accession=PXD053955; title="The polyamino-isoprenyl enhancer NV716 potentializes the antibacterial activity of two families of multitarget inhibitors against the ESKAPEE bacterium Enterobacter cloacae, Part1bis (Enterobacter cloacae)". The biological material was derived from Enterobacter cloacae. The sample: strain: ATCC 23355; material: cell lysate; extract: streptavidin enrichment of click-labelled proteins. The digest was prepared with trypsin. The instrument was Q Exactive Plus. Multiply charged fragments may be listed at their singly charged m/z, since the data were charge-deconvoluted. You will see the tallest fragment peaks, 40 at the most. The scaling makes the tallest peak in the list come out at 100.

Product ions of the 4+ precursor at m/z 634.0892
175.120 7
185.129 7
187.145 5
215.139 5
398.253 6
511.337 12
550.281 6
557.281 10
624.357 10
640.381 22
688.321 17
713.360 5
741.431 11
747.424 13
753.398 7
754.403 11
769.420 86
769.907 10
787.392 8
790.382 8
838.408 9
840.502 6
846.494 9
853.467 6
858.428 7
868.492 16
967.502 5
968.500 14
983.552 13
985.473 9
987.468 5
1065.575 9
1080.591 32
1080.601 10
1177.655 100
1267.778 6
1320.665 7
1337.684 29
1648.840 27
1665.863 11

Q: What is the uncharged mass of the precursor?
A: M = (m/z − 1.00728) × 4 = 2532.328 Da.

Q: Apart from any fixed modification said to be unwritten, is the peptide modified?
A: Yes. Reportable: carbamidomethylation on C11.

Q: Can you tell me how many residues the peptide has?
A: The peptide has 21 residues.

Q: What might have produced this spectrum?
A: RQLLEEVQSIC(+57.02)PPHVTIMQVR (confidence 99%)

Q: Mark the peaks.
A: 175.120 y1; 187.145 int. TI-CO; 215.139 int. TI; 398.253 b3; 511.337 b4; 640.381 b5; 741.431 a6; 747.424 y6; 769.420 b6; 840.502 a7; 846.494 y7; 868.492 b7; 983.552 y8; 1065.575 b9-H2O; 1080.601 y9; 1177.655 y10; 1320.665 y11-NH3; 1337.684 y11; 1648.840 y14-NH3; 1665.863 y14